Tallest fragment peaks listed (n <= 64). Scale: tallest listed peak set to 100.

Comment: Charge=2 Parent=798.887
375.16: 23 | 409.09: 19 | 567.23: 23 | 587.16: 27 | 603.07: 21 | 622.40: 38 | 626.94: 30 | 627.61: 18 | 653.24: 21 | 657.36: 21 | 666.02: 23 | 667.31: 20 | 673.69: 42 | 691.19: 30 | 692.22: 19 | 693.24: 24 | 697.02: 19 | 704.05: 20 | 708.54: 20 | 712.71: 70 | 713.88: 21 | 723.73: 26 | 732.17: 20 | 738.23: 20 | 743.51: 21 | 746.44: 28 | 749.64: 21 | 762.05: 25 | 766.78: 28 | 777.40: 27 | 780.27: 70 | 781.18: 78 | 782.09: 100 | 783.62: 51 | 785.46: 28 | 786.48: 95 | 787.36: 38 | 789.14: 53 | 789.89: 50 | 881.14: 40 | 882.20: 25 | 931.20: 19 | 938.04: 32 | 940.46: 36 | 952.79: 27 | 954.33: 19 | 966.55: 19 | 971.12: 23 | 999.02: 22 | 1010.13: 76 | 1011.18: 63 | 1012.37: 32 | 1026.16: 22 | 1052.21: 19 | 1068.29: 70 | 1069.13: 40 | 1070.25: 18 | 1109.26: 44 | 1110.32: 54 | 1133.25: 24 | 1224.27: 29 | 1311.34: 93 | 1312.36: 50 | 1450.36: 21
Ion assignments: y6 at 782.09; y7 +V at 881.14; y8 +E at 1010.13; y9 +V at 1109.26; y10 +D at 1224.27; y11 +S at 1311.34; y12++ +I at 712.71; b6 at 587.16; b13 at 1450.36; y7 isotope at 882.20; y11 isotope at 1312.36
Likeliest peptide: TAISDVEVDYEDIK (prob. 0.99)
Elemental formula: C69H109N15O28
Matched intensity: 26%
Bond coverage: 8 of 13
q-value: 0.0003
Protein match: Valine--tRNA ligase, mitochondrial (KP509_12G097300, A0A8T2TLE9)
Taxon: Ceratopteris richardii
Precursor neutral mass: 1595.759 Da
Residues the ladder does not order: T1-A2, D9-I13

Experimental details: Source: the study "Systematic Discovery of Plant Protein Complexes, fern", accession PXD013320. The sample was taken from Ceratopteris richardii. Conditions of this sample: run type: fraction series; material: frond extract; extract: native extract, size exclusion chromatography. The peptides come from proteins digested with trypsin. Acquisition was done on Orbitrap Fusion. MS2 resolution: low (0.5 m/z tolerance).